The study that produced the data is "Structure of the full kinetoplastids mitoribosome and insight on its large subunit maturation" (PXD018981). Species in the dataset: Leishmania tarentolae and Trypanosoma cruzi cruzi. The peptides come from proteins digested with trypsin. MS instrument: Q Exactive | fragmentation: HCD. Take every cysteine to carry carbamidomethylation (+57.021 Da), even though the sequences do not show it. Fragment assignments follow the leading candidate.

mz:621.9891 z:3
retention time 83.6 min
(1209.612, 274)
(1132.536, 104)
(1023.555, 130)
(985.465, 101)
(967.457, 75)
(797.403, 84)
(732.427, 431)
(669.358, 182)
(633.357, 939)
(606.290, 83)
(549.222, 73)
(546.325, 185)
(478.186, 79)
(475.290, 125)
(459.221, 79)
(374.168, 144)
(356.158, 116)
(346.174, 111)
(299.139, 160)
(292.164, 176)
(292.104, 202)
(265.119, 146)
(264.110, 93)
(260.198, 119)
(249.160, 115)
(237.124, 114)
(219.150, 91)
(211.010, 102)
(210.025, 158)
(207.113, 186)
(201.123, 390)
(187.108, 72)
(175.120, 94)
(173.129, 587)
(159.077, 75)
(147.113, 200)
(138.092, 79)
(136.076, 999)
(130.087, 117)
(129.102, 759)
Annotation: [(129.102, "y1-H2O"), (130.087, "y1-NH3"), (136.076, "immonium Y"), (147.113, "y1"), (159.077, "internal-SA"), (173.129, "a2"), (187.108, "internal-VS"), (201.123, "b2"), (237.124, "internal-TY-CO"), (260.198, "y2"), (265.119, "internal-TY"), (292.164, "internal-YK"), (346.174, "b3-H2O"), (374.168, "internal-SANT"), (475.290, "y4"), (546.325, "y5"), (633.357, "y6"), (669.358, "y13++"), (732.427, "y7"), (967.457, "b9-H2O"), (985.465, "b9"), (1023.555, "y10"), (1132.536, "b10"), (1209.612, "y12")]
ID: VTYYKGEGSFVSANTIK
Certainty: confident
Monoisotopic mass: 1862.9414 Da; Precursor error: +2.2 ppm; Cleavages seen: 11 of 16; Protein: Dihydrolipoyl dehydrogenase (LtaPh_3235200, A0A640KRD1); Species: Leishmania tarentolae; Neutral mass: 1862.945 Da; Order not shown by the fragments: V1-T2, G6-E7, G8-S9, N14-T15